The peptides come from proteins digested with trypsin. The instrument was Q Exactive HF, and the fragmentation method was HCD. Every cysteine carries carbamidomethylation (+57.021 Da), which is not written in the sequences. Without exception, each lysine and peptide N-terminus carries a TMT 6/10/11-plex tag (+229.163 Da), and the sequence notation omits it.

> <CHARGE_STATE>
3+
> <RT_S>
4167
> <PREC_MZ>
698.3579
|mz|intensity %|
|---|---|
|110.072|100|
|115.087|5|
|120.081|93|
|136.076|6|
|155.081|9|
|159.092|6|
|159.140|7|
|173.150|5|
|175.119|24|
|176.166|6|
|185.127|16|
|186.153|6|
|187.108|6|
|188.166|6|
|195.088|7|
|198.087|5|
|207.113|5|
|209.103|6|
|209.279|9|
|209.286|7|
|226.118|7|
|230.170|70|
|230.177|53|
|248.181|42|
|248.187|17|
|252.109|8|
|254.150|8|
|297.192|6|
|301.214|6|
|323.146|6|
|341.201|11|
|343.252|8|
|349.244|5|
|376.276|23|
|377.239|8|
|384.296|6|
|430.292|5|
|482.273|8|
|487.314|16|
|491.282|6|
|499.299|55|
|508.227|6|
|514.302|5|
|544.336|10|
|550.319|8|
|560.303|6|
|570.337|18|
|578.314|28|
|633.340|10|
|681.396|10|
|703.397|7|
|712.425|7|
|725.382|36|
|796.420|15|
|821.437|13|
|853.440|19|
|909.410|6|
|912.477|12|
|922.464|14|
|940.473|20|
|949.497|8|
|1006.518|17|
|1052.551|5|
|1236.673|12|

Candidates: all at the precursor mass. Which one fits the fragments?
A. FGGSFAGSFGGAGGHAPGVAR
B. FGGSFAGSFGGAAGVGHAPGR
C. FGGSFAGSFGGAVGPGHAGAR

A = FGGSFAGSFGGAGGHAPGVAR. Totals of matched b and y ions: 13 for A, 11 for B and 11 for C.

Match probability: 0.99
What each peak is:
m/z 175.12: y1 +R
m/z 499.30: y5
m/z 570.34: y6 +A
m/z 821.44: y9 +GGH
m/z 949.50: y11 +GA
m/z 1006.52: y12 +G
m/z 377.24: b1 +F
m/z 491.28: b3 +GG
m/z 578.31: b4 +S
m/z 725.38: b5 +F
m/z 796.42: b6 +A
m/z 853.44: b7 +G
m/z 940.47: b8 +S
m/z 482.27: y5-NH3
m/z 560.30: b4-H2O
m/z 922.46: b8-H2O
m/z 349.24: a1
m/z 550.32: a4
m/z 912.48: a8
m/z 155.08: internal PG
m/z 195.09: internal GH
m/z 209.10: internal HA
m/z 226.12: internal APG
m/z 252.11: internal GGH
m/z 254.15: internal PGV
m/z 323.15: internal AGGH
m/z 110.07: H immonium
m/z 120.08: F immonium
m/z 230.17: tag ion